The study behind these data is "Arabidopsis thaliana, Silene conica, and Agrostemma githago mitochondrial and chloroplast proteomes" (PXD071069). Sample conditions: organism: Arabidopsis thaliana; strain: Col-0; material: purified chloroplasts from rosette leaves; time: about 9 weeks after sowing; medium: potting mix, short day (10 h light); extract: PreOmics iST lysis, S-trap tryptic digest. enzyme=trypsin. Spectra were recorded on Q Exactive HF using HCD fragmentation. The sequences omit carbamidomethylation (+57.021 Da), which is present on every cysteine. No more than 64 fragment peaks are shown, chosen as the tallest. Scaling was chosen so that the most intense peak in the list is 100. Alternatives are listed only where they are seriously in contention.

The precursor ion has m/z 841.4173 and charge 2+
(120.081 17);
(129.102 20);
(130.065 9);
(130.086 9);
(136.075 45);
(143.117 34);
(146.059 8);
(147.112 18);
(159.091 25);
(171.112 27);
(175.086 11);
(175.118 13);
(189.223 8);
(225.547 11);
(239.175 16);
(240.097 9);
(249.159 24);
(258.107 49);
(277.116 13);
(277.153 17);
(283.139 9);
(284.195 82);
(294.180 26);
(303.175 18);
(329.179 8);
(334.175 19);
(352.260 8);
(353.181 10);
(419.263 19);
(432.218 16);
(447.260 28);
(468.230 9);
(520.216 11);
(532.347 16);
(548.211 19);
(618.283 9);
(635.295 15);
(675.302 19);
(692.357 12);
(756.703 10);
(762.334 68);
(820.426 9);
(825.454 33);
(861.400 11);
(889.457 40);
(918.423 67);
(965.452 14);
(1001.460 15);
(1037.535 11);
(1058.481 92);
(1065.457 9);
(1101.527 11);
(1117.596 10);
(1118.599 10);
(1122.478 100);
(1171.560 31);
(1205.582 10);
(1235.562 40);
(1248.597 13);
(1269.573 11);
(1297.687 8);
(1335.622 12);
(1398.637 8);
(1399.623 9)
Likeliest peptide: GLLYLGM[Oxidation]GVSGGEEGAR (prob. 99%)
Formula: C71H116N20O25S | Monoisotopic mass: 1680.8141 Da | Mass error: +3.5 ppm | Matched intensity: 63% | Backbone bonds with an ion: 13 of 16 | Neutral mass: 1680.820 Da | Order not fixed by the main ion series: G1-L2, G12-E13, G15-A16
Interpreted peaks:
m/z 136.075: immonium Y
m/z 143.117: a2
m/z 171.112: b2
m/z 175.118: y1
m/z 240.097: int EGA-H2O
m/z 249.159: int LY-CO
m/z 258.107: int EGA
m/z 277.153: int LY
m/z 284.195: b3
m/z 303.175: y3
m/z 334.175: int YLG
m/z 419.263: a4
m/z 432.218: y4
m/z 447.260: b4
m/z 618.283: y6
m/z 675.302: y7
m/z 762.334: y8
m/z 861.400: y9
m/z 918.423: y10
m/z 1001.460: y11-CH4SO
m/z 1058.481: y12-CH4SO
m/z 1065.457: y11
m/z 1122.478: y12
m/z 1171.560: y13-CH4SO
m/z 1235.562: y13
m/z 1398.637: y14